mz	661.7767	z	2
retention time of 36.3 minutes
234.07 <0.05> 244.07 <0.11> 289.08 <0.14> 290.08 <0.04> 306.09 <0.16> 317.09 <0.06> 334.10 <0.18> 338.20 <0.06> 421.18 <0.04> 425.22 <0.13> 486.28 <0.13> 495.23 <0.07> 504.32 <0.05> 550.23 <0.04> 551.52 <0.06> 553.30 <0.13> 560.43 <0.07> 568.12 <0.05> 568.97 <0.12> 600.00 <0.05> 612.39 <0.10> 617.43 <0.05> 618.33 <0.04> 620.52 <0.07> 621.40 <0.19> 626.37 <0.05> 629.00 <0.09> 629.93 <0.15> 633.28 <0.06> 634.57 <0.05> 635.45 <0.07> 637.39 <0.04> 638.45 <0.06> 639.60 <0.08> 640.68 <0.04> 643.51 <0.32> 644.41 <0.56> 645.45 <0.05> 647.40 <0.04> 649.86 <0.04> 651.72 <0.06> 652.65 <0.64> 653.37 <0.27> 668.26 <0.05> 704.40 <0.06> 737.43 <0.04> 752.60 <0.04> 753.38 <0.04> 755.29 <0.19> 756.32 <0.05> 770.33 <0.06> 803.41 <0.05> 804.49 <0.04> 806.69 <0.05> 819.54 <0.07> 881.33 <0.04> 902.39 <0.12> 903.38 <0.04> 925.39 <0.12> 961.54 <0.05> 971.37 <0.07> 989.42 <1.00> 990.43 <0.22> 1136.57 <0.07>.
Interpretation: WFSM(+15.99)SDQSYR
Estimated probability: 99%
Mods: oxidation on M4
Elemental formula: C58H79N15O19S
Error: -0.7 ppm
Explained intensity: 50%
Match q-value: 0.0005
Measured neutral mass: 1321.539 Da
Stretches of unproven order: Y9-R10
Identified fragments:
ion	m/z
y2	338.20
y3	425.22
y4	553.30
y5	668.26
y6	755.29
y7	902.39
y8	989.42
y8++	495.23
y9	1136.57
y9++	568.97
b2	334.10
b3	421.18
b6	770.33
y6-H2O	737.43
y8-H2O	971.37
y8-H2O++	486.28
b4-H2O	550.23
b7-NH3	881.33
a2	306.09
prec-H2O++	652.65
y6 M+1	756.32
y7 M+1	903.38
y8 M+1	990.43

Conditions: Protease for the digest: trypsin. Setup: LTQ Orbitrap Velos, CID. Fragment m/z values are accurate only to about 0.5.